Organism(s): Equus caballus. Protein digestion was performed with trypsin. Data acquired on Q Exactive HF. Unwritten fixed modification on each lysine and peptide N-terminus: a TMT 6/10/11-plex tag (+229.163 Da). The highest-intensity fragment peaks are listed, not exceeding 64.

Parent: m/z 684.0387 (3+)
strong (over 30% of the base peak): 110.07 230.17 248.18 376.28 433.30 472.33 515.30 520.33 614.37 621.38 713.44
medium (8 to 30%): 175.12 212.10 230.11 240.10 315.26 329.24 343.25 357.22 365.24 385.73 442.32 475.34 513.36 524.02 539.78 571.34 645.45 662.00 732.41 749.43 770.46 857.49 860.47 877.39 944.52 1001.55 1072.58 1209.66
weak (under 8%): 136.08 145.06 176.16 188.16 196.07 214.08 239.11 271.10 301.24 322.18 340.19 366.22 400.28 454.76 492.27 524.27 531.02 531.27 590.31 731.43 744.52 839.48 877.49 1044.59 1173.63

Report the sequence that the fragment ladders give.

The precursor m/z of 684.0387 at charge 3+ translates to a neutral mass of 2049.094 Da.

y ions read from the C-terminal end; the starting point is water plus a proton (19.018):
y1 376.28: +357.26 = K(+229.16)
y2 433.30: +57.02 = G
y3 520.33: +87.03 = S
y4 621.38: +101.05 = T
y5 749.43: +128.05 = Q
y6 877.49: +128.06 = Q
From the last y ion up to MH+: 1172.61 = unidentified residues

We read the b series from the N-terminus, starting from a proton (1.007):
b1 343.25: +342.24 = L/I with the terminal +229.16
b2 400.28: +57.03 = G
b3 515.30: +115.02 = D
b4 614.37: +99.07 = V
b5 713.44: +99.07 = V
b6 770.46: +57.02 = G
b7 857.49: +87.03 = S
b8 944.52: +87.03 = S
b9 1001.55: +57.03 = G
b10 1072.58: +71.03 = A
b11 1173.63: +101.05 = T

The peptide that matches is IGDVVGSSGATQQTSGK, with a calculated mass of 2049.111 Da. The mass differences alone cannot distinguish L from I.

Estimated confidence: confident, 99%
Fragment ions:
230.17,whole tag
520.33,y3
621.38,y4
614.37,b4
515.30,b3
713.44,b5
376.28,y1
433.30,y2
770.46,b6
749.43,y5
1001.55,b9
343.25,b1
230.11,internal TQ
1072.58,b10
857.49,b7
212.10,internal TQ-H2O
732.41,y5-NH3
860.47,y6-NH3
944.52,b8
315.26,a1
731.43,y5-H2O
1044.59,a10
839.48,b7-H2O
366.22,y5-H2O^2+
1173.63,b11
145.06,internal GS
877.49,y6
400.28,b2